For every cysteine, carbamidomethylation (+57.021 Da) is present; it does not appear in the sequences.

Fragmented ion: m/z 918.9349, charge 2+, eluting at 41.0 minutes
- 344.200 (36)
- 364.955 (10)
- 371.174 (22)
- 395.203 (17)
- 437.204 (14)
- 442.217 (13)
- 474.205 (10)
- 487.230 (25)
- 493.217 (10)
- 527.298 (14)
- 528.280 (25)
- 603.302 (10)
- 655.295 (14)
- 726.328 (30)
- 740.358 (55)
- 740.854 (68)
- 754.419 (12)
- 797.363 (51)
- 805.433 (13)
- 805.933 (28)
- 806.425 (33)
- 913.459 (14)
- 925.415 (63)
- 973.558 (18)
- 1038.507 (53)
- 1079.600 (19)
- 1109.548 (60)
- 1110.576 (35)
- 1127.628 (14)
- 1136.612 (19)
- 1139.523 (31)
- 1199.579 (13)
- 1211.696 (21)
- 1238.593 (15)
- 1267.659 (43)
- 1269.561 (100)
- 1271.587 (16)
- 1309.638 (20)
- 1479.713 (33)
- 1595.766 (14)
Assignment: EIDPICALQAAMEGYR 99%
PTMs: only the fixed ones
Formula: C78H125N21O26S2
Theoretical neutral mass: 1835.8546 Da
Precursor error: +0.3 ppm
Share of listed intensity explained: 52%
Backbone bonds with an ion: 9 of 15
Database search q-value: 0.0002
Taxon: Myxococcus xanthus
Peptide ends: one end was not made by the enzyme
Residues whose order the peaks leave open: E1-D3, P4-I5, M12-E13, G14-R16
Fragment annotation:
m/z 371.174: internal-PIC
m/z 395.203: y3
m/z 437.204: b4-H2O
m/z 655.295: y5
m/z 726.328: y6
m/z 740.358: y13++
m/z 740.854: y13++ iso1
m/z 797.363: y7
m/z 925.415: y8
m/z 1038.507: y9
m/z 1109.548: y10
m/z 1269.561: y11
m/z 1479.713: y13

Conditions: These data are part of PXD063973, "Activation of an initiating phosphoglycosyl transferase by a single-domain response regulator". Origin (species): Myxococcus xanthus DK 1622. Conditions of this sample: strain: DK1622 background; material: cells. The protein sample was treated with trypsin for digestion. Acquired on Orbitrap Exploris 480 with HCD.